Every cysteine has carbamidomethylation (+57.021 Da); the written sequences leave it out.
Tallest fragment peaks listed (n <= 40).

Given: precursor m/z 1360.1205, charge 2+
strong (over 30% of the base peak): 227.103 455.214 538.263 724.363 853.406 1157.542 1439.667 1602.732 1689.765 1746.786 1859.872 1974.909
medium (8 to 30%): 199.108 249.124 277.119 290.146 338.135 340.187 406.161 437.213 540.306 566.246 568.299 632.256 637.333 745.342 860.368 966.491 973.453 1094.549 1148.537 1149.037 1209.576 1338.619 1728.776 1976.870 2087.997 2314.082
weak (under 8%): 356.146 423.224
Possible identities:
1) FEEPEIDLGSYTEDQIESVTFDR: 99%
Formula: C119H175N27O46
Theoretical neutral mass: 2718.2185 Da
Explained intensity: 95%
Cleavages seen: 19 of 22
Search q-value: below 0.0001
Source protein: Transcription termination/antitermination protein NusA (nusA, A0A6L9JKR9)
Location: 82-104
Organism: Photorhabdus laumondii
Neutral mass: 2718.226 Da
Order taken from the database: F1-E2, P4-E5, D22-R23
Ions assigned:
  199.108 internal EP-28
  227.103 internal EP
  249.124 a2
  277.119 b2
  290.146 y2
  338.135 internal EEP-18
  340.187 internal PEI
  356.146 internal EEP
  406.161 b3
  437.213 y3
  455.214 internal PEID
  538.263 y4
  568.299 internal PEIDL
  632.256 b5
  637.333 y5
  724.363 y6
  745.342 b6
  853.406 y7
  860.368 b7
  966.491 y8
  973.453 b8
  1094.549 y9
  1148.537 y20-18(2+)
  1149.037 y20-17(2+)
  1157.542 y20(2+)
  1209.576 y10
  1338.619 y11
  1439.667 y12
  1602.732 y13
  1689.765 y14
  1728.776 y15-18
  1746.786 y15
  1859.872 y16
  1974.909 y17
  2087.997 y18
  2314.082 y20

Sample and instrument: The sample analysed here came from Photorhabdus laumondii. The study examines how the Hfq-dependent small RNA ArcZ controls specialized metabolite production in entomopathogenic bacteria by base-pairing with the mRNA of the repressor HexA. Label-free proteomics of bacterial cell pellets was used alongside transcriptomics to describe the regulon. Proteolytic enzyme: trypsin. These spectra were measured on Q Exactive.